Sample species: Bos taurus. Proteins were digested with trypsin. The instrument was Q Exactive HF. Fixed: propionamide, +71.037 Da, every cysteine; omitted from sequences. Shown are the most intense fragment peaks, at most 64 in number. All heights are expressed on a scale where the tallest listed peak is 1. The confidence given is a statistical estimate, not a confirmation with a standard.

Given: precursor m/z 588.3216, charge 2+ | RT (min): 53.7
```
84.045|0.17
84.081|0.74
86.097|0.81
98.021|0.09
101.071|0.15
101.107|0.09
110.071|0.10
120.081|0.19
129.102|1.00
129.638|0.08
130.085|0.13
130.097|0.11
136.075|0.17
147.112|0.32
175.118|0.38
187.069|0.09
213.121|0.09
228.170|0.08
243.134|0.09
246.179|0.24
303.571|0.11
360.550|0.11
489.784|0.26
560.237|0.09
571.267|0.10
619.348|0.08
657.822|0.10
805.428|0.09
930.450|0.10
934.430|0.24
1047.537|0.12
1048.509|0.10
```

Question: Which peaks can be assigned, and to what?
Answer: 147.112 = y1; 246.179 = y2; 619.348 = y5; 805.428 = y7; 1047.537 = y9; 930.450 = b8; 129.102 = y1-H2O; 130.085 = y1-NH3; 228.170 = y2-H2O; 101.107 = a1; 84.045 = imm E-H2O; 84.081 = imm K-NH3; 86.097 = imm L/I

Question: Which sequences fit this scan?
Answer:
1. KLEADMLEVK - 0.99

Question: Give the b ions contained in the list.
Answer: b8.